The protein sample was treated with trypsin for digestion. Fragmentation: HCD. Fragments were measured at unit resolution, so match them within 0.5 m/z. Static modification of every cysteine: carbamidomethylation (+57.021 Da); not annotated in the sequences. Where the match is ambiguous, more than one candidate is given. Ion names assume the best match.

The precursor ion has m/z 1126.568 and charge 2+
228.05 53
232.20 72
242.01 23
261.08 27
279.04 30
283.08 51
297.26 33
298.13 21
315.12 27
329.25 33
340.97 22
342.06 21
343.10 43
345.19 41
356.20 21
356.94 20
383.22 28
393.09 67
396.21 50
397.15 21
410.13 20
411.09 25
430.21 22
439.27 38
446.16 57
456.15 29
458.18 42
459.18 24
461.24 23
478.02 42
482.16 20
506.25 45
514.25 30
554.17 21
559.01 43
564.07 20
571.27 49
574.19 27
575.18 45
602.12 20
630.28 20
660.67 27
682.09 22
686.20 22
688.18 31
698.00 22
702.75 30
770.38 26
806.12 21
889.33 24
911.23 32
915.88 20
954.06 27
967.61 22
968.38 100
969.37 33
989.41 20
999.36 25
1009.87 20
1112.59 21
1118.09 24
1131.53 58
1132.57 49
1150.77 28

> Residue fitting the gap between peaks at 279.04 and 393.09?
Difference 114.05, in line with asparagine (N) (residue mass 114.04).

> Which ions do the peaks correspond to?
m/z 232.20: y2
m/z 261.08: b2-H2O
m/z 279.04: b2
m/z 345.19: y3
m/z 393.09: b3
m/z 458.18: y4
m/z 506.25: b4
m/z 571.27: y5
m/z 602.12: b5-NH3
m/z 630.28: y11²⁺
m/z 686.20: y6
m/z 889.33: b8-NH3
m/z 911.23: y8
m/z 968.38: y9
m/z 969.37: y9+i
m/z 1131.53: y10
m/z 1132.57: y10+i

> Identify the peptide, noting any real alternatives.
YDNLLDATSQYGPQDLLLGR, 99%

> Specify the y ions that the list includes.
y2, y3, y4, y5, y6, y8, y9, y10 and y11.

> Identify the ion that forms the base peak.
That's y9 at m/z 968.38, in other words the last 9 residues (GPQDLLLGR), charge 1+.

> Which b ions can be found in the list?
b2, b3 and b4.